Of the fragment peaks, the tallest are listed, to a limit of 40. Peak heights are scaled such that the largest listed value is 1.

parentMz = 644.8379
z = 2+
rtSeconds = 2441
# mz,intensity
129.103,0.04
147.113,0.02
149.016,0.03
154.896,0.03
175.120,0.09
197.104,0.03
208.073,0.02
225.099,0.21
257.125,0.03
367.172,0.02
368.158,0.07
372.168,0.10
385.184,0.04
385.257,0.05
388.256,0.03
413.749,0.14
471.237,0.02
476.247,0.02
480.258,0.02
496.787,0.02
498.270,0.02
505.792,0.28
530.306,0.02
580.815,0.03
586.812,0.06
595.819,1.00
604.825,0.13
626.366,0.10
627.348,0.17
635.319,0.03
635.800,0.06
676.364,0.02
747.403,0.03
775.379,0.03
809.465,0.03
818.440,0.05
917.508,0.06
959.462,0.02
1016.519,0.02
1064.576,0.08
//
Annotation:
  147.113 y1 +K
  476.247 y4 +SNQ
  676.364 y6 +SL
  747.403 y7 +A
  818.440 y8 +A
  917.508 y9 +V
  1064.576 y10 +F
  225.099 b2 +SH
  372.168 b3 +F
  471.237 b4 +V
  129.103 y1-H2O
  197.104 a2
Proposed peptide: SHFVAASLSNQK
Conf.: 99%
PTMs: none; Formula: C56H89N17O18; Monoisotopic mass: 1287.6571 Da; Bond coverage: 7 of 11; Source protein: ATP-dependent RNA helicase DDX42 (DDX42, Q86XP3); Protein's organism: Homo sapiens; Neutral mass: 1287.661 Da

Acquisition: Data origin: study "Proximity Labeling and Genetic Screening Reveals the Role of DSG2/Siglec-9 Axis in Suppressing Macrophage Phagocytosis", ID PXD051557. Derived from Homo sapiens. Experimental condition: strain: A375 melanoma cell line; material: cells; extract: streptavidin enrichment of biotinylated proteins. The protease used was trypsin. MS instrument: Q Exactive | fragmentation: HCD.